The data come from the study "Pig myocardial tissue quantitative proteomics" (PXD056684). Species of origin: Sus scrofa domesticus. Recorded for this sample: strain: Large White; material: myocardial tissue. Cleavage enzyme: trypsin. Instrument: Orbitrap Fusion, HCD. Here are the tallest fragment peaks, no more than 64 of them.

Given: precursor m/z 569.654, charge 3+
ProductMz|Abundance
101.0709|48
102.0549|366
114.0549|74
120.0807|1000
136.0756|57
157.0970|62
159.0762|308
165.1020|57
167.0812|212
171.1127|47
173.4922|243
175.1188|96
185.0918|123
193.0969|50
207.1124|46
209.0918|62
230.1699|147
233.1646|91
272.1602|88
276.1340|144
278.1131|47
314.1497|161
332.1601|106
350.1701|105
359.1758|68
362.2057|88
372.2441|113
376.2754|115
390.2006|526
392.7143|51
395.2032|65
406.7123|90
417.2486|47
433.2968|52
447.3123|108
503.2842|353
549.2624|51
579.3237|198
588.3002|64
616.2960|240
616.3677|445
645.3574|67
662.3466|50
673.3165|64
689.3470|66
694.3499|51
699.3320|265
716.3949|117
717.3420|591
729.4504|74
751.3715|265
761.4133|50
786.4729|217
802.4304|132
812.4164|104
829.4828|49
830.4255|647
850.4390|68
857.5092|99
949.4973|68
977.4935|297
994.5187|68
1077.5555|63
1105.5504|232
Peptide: (tmt)-AAMLLGAVGDALGYR [very strong, 99%]
Mods: a TMT 6/10/11-plex tag on the N-terminus
Share of listed intensity explained: 22%
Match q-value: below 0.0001
Precursor neutral mass: 1705.940 Da
Assignments:
175.1188  y1+
395.2032  y3+
579.3237  y5+
694.3499  y6+
751.3715  y7+
850.4390  y8+
372.2441  b2+
503.2842  b3+
616.3677  b4+
729.4504  b5+
786.4729  b6+
857.5092  b7+
136.0756  imm Y
230.1699  whole tag